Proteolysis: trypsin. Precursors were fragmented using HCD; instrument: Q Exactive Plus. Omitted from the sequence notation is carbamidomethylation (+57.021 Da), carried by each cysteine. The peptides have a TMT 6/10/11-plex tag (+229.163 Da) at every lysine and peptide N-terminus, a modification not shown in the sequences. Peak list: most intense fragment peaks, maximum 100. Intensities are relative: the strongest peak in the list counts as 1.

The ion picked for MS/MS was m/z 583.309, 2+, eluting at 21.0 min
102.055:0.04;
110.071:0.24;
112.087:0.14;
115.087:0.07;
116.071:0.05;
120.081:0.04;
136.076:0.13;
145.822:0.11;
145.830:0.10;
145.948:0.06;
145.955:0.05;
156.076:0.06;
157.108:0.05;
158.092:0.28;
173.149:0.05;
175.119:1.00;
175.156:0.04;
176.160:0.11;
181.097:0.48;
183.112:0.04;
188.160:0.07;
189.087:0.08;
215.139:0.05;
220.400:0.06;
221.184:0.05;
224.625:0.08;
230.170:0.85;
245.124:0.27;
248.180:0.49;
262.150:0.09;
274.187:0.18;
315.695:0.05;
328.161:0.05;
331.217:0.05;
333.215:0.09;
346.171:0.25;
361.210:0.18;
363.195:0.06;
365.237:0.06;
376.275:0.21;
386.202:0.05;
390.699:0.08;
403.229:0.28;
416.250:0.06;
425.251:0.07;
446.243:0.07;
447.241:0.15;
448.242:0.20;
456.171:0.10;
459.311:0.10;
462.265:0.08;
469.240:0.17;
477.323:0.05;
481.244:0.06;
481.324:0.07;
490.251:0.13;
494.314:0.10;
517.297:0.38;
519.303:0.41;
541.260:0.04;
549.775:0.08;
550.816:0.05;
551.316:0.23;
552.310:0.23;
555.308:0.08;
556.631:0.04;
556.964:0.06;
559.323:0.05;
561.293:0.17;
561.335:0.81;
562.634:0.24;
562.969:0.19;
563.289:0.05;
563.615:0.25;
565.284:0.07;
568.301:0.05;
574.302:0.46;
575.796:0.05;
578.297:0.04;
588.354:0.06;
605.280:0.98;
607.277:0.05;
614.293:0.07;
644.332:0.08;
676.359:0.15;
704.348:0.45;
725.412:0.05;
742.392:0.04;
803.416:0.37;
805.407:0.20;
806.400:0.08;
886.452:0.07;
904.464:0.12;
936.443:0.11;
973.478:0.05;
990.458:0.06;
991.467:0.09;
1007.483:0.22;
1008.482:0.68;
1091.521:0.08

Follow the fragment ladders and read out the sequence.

The precursor's neutral mass is 1164.603 Da, given m/z 583.309 and charge 2+.

y ladder (C-terminus first), start = water + proton (19.018):
y1 175.119: +156.101 = R
y2 262.150: +87.031 = S
y3 363.195: +101.045 = T
y4 462.265: +99.070 = V
y5 561.335: +99.070 = V
y6 676.359: +115.024 = D
y7 805.407: +129.048 = E
End of the y ladder to MH+: 360.20 = M with the terminal +229.16

b series, read from the N-terminus, starting from a proton (1.007):
b1 361.210: +360.203 = M with the terminal +229.16
b2 490.251: +129.041 = E
b3 605.280: +115.029 = D
b4 704.348: +99.068 = V
b5 803.416: +99.068 = V
b6 904.464: +101.048 = T
Going from the last b ion to the whole peptide (MH+ minus water): 243.14 = possibly R + S (order not shown)

Peptide: MEDVVTSR | calculated mass: 1164.601 Da.

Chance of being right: 99%
Matched peaks: y1 +R 175.119; y2 +S 262.150; y3 +T 363.195; y4 +V 462.265; y5 +V 561.335; y6 +D 676.359; y7 +E 805.407; b1 +M 361.210; b2 +E 490.251; b3 +D 605.280; b4 +V 704.348; b5 +V 803.416; b6 +T 904.464; y1-H2O 157.108; y1-NH3 158.092; y2-NH3 245.124; y3-NH3 346.171; b6-H2O 886.452; b7-H2O 973.478; a1 333.215; parent-H2O++ 574.302; immonium E 102.055; immonium R-NH3 112.087; cleaved tag 230.170